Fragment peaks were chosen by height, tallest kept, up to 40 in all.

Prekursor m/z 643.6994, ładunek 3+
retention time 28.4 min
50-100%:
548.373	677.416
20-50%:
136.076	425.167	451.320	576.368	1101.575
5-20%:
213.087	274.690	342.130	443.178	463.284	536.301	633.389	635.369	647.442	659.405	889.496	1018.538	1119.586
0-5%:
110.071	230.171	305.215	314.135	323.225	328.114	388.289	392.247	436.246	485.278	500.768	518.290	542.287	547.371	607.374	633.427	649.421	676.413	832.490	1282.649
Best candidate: (+304.21)-SALTPDETYVPK(+304.21)
Estimated confidence: high, 99%
Chemical formula: C75[13C]14H143N15[15N]4O27
Mass error: +0.6 ppm
Share of listed intensity explained: 81%
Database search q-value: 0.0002
Protein's organism: Bos taurus
Observed mass: 1928.076 Da
Order not shown by the fragments: P5-D6
Fragment annotation: y_2 = 548.373 | b_4 = 677.416 | b_3 = 576.368 | imm Y = 136.076 | b_8-18 = 1101.575 | y_1 = 451.320 | internal PDE = 342.130 | y_2^2+ = 274.690 | internal PD = 213.087 | b_4-18 = 659.405 | b_8 = 1119.586 | b_6 = 889.496 | b_2 = 463.284 | b_7 = 1018.538 | y_3 = 647.442 | internal TPDE = 443.178 | intact tag = 305.215 | b_1 = 392.247 | a_4 = 649.421 | internal TPD = 314.135 | b_9 = 1282.649

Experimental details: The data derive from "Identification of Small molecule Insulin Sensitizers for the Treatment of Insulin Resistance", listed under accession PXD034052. The sample was taken from Mus musculus. Experimental condition: multiplex: pooled TMTpro-16plex channels of mixed experimental conditions. Protein cleavage by trypsin. Instrument: Orbitrap Eclipse; fragmentation: HCD.